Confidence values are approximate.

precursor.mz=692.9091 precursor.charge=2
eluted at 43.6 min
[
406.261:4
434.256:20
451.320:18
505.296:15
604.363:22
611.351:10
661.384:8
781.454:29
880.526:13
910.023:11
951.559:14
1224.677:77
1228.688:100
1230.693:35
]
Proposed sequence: [TMTpro]-EAVGLC[Carbamidomethyl]K[TMTpro] (confidence 0.99)
Modifications: a TMTpro tag on the N-terminus, carbamidomethylation on C6 and a TMTpro tag on K7
Molecular formula: C48[13C]14H107N11[15N]4O17S
Error: -0.3 ppm
Intensity explained: 41%
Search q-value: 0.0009
Protein's organism: Homo sapiens
Neutral mass: 1383.804 Da
Matched peaks:
406.261 → a1
434.256 → b1
451.320 → y1
505.296 → b2
604.363 → b3
611.351 → y2
661.384 → b4
781.454 → y4
880.526 → y5
951.559 → y6

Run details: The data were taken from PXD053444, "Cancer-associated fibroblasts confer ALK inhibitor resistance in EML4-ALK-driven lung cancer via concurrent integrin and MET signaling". Sample from Homo sapiens. Digestion enzyme: trypsin. Spectra from Q Exactive.